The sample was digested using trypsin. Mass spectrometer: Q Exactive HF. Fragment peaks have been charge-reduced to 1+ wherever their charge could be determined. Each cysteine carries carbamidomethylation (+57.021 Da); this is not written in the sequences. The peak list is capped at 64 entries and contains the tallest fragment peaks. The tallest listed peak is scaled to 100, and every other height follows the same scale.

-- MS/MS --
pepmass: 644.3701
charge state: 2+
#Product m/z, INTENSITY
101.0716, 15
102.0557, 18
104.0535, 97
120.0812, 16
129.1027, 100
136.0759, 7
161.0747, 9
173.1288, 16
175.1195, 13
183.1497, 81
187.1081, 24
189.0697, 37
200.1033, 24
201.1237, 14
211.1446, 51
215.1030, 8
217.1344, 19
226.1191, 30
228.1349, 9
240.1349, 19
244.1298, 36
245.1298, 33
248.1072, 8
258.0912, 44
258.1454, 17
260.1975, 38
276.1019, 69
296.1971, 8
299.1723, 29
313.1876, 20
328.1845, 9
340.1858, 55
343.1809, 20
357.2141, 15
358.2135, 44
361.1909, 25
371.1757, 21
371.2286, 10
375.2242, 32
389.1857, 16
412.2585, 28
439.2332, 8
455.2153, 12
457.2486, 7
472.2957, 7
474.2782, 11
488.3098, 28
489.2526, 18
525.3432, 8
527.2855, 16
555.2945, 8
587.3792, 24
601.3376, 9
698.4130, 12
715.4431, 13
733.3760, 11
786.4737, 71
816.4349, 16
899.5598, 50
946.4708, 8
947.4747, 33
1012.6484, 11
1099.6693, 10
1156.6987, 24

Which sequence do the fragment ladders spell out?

Neutral precursor mass: 1286.726 Da, from m/z 644.3701 at charge 2+.

y series, reading in from the C-terminus, initial value water plus a proton (19.018):
y2 260.1975: +241.1797 = a mass that would fit K + L/I
y3 375.2242: +115.0267 = D
y4 488.3098: +113.0856 = L/I
y5 587.3792: +99.0694 = V
y6 715.4431: +128.0639 = Q
y7 786.4737: +71.0306 = A
y8 899.5598: +113.0861 = L/I
y9 1012.6484: +113.0886 = L/I
y10 1099.6693: +87.0209 = S
y11 1156.6987: +57.0294 = G
Delta (MH+ - last y): 131.03 = M

Start at 1.007 (a proton) and follow the b series from the N-terminus:
b2 189.0697: +188.0624 = a mass that would fit G + M, or S + T
b3 276.1019: +87.0322 = S
b4 389.1857: +113.0838 = L/I

These singly charged ions give only part of the sequence: MGSLLAQVLD(241.1797 Da). L = Leu or Ile.

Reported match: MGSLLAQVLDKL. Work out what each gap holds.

The gap of 241.1797 is KL, calculated 241.179.
The whole peptide comes to 1286.727 Da, against 1286.726 measured.

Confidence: secure
Identified fragments: 101.0716 (imm(Q)) | 104.0535 (imm(M)) | 161.0747 (a2) | 189.0697 (b2) | 240.1349 (internal GSL-H2O) | 248.1072 (a3) | 258.0912 (b3-H2O) | 258.1454 (internal GSL) | 260.1975 (y2) | 276.1019 (b3) | 299.1723 (internal AQV) | 313.1876 (internal LAQ) | 357.2141 (y3-H2O) | 361.1909 (a4) | 371.1757 (b4-H2O) | 371.2286 (internal GSLL) | 375.2242 (y3) | 389.1857 (b4) | 412.2585 (internal LAQV) | 488.3098 (y4) | 555.2945 (b6-H2O) | 587.3792 (y5) | 698.4130 (y6-NH3) | 715.4431 (y6) | 786.4737 (y7) | 899.5598 (y8) | 1012.6484 (y9) | 1099.6693 (y10) | 1156.6987 (y11)